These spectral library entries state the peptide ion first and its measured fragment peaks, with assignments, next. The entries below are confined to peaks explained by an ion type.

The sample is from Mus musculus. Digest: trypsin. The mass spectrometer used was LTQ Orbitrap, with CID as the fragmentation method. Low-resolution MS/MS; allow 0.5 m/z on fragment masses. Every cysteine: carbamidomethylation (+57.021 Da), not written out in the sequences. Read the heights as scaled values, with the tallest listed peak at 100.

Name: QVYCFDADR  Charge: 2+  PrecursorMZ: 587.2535
175.1	1	y1
272.3	14	y2-H2O
391.3	2	b3
473.9	15	y7^2
476.3	8	y4
477.3	2	y4 iso1
534.2	4	b4-NH3
578.4	100	parent-H2O^2
623.3	8	y5
624.4	3	y5 iso1
783.4	5	y6
784.5	2	y6 iso1
946.4	7	y7
947.5	3	y7 iso1
Match confidence: 0.99

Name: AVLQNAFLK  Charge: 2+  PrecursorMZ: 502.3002
171.1	8	b2
242.3	5	y2-H2O
260.2	4	y2
284.3	5	b3
407.3	5	y3
412.3	5	b4
413.4	1	b4 iso1
417.7	100	y7^2
493.7	13	parent-H2O^2
580.4	3	b6-NH3
592.4	15	y5
597.3	7	b6
598.4	3	b6 iso1
720.5	21	y6
744.6	6	b7
833.6	44	y7
840.6	4	b8-NH3
857.6	10	b8
Match confidence: 0.99